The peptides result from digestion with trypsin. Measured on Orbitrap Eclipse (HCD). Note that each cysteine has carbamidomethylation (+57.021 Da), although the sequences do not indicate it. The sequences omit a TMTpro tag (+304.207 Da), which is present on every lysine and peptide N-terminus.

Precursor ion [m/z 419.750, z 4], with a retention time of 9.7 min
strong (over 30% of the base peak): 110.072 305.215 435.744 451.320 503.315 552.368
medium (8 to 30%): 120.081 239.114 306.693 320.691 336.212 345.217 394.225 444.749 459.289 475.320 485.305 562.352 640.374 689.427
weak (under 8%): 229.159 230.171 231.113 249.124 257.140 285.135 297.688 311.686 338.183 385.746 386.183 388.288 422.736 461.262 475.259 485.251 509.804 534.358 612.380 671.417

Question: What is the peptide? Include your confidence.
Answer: PTHFTVHTK [almost certain]

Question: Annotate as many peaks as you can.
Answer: 110.072: imm H, 120.081: imm F, 231.113: int FT-18, 239.114: int TH, 249.124: int FT, 257.140: int HF-28, 285.135: int HF, 305.215: intact tag, 311.686: b3-18(2+), 320.691: b3(2+), 336.212: y3-18(2+), 338.183: int TVH, 345.217: y3(2+), 385.746: y4-18(2+), 386.183: int THF, 394.225: b4(2+), 435.744: b5-18(2+), 444.749: b5(2+), 451.320: y1, 475.320: a2, 485.251: int HFTV, 485.305: b2-18, 503.315: b2, 509.804: y6-18(2+), 534.358: y2-18, 552.368: y2, 612.380: a3, 640.374: b3, 671.417: y3-18, 689.427: y3

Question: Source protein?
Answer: Filamin-B (Flnb, Q80X90), residues 865 to 873.